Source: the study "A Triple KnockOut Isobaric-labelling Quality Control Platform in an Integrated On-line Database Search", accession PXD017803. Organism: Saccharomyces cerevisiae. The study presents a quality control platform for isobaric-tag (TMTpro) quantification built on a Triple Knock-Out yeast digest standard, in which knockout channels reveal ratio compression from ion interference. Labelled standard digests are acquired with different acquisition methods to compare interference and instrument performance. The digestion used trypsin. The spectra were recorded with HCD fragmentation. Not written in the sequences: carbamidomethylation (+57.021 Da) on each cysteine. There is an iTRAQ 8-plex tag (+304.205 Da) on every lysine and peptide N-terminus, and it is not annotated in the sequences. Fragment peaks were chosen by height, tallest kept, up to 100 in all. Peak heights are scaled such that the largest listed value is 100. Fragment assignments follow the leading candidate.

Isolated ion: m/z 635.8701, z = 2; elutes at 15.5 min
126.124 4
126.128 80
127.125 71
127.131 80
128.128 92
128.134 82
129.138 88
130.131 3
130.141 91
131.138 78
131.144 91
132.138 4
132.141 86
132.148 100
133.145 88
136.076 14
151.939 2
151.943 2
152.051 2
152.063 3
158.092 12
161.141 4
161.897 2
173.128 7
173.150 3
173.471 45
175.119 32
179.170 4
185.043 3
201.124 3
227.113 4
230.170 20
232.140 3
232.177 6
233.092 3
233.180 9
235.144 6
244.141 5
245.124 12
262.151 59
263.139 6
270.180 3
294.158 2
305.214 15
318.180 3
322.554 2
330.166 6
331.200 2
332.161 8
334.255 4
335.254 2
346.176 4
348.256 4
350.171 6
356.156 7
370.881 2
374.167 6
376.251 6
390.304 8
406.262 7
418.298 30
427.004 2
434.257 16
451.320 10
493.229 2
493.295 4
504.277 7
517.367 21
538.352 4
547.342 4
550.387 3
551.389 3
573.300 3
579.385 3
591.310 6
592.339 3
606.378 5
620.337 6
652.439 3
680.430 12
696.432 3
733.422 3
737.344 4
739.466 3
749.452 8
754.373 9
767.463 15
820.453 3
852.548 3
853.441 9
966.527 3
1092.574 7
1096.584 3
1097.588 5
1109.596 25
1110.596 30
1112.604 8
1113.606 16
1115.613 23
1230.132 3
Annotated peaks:
- 136.076: immonium Y
- 158.092: y1-NH3
- 175.119: y1
- 244.141: y2-H2O
- 245.124: y2-NH3
- 262.151: y2
- 305.214: cleaved tag
- 374.167: y3-NH3
- 390.304: a1
- 418.298: b1
- 504.277: y4
- 517.367: b2
- 573.300: y5-H2O
- 591.310: y5
- 652.439: a3
- 680.430: b3
- 737.344: y6-NH3
- 739.466: a4
- 749.452: b4-H2O
- 754.373: y6
- 767.463: b4
- 853.441: y7
Plausible peptides: {"LVYSIESR": "99%"}
Monoisotopic mass: 1269.7236 Da
Precursor mass error: +1.6 ppm
Explained intensity: 17%
Bonds covered: 6 of 7
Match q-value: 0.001
From protein: Mitochondrial oxaloacetate transport protein (OAC1, P32332)
Organism: Saccharomyces cerevisiae